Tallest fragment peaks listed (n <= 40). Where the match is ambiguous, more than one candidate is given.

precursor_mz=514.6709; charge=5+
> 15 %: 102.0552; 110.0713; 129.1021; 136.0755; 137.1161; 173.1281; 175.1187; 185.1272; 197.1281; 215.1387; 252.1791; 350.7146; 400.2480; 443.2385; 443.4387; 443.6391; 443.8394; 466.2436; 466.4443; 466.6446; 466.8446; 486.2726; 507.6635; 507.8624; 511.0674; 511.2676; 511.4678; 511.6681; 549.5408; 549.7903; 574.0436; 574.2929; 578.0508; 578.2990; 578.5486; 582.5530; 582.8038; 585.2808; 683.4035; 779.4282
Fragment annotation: y_1 +R = 175.1187, y_6^2 = 350.7146, y_7^2 +V = 400.2480, y_9^2 +GD = 486.2726, y_19^5 = 443.2385, y_20^5 +D = 466.2436, y_6-NH3 = 683.4035, a_1 = 102.0552, a_2 = 215.1387, p-H2O^5 = 511.0674, p-NH3^5 = 511.2676, y_19^5+i = 443.4387, y_19^5+2i = 443.6391, y_19^5+3i = 443.8394, y_20^5+i = 466.4443, y_20^5+2i = 466.6446, y_20^5+3i = 466.8446, p-NH3^5+i = 511.4678, p-NH3^5+2i = 511.6681
Call: ELDGERERREKAEGDVAALNRR
Estimated probability: 60%
Measured neutral mass: 2568.318 Da

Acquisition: The sample originates from Homo sapiens. Conditions of this sample: material: breast tumour tissue (FFPE) spiked with super-SILAC mix. Digestion of the proteins employed trypsin. Fragmentation by HCD.